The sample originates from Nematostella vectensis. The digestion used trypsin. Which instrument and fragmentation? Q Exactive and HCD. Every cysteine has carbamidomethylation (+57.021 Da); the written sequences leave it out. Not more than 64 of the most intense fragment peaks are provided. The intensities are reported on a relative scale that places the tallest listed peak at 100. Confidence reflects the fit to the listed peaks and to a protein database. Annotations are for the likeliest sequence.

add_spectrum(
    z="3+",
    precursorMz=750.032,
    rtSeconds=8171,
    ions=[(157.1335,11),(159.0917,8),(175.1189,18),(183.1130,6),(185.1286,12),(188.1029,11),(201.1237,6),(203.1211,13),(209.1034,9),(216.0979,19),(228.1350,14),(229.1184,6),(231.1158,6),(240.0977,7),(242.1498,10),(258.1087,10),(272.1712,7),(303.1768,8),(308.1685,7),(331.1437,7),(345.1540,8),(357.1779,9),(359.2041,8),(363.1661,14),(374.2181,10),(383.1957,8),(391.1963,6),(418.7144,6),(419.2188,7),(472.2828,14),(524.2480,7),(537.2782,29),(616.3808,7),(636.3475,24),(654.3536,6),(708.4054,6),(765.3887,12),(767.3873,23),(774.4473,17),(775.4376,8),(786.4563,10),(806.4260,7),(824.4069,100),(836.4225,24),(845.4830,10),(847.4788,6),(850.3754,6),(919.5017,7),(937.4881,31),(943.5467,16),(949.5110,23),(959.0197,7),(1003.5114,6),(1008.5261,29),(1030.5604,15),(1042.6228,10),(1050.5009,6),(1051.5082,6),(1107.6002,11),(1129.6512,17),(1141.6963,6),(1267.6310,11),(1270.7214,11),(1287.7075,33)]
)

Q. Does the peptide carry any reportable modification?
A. None to report.

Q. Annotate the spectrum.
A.
- 175.1189: y1
- 303.1768: y3
- 374.2181: y4
- 537.2782: y5
- 636.3475: y6
- 767.3873: y7
- 824.4069: y8
- 937.4881: y9
- 1008.5261: y10
- 1107.6002: y11
- 1267.6310: y12
- 216.0979: b2
- 363.1661: b3
- 345.1540: b3-H2O
- 850.3754: b8-H2O
- 188.1029: a2
- 157.1335: internal AL-CO
- 183.1130: internal SI-H2O
- 185.1286: internal AL
- 201.1237: internal SI
- 203.1211: internal MV-CO
- 231.1158: internal MV
- 242.1498: internal ALG
- 331.1437: internal CVA
- 391.1963: internal VYAG

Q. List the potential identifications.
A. {"NTFYSPASICVALGMVYAGAR": "very high"}

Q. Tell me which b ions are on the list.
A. b2 and b3.

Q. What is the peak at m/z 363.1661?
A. mz=363.1661; ion=b3; description=the first 3 residues (NTF), charge 1+

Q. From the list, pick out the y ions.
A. y1, y3, y4, y5, y6, y7, y8, y9, y10, y11 and y12.

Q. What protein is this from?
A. Serpin domain-containing protein (NEMVEDRAFT_v1g122048, A7SKW7), residues 16 to 36.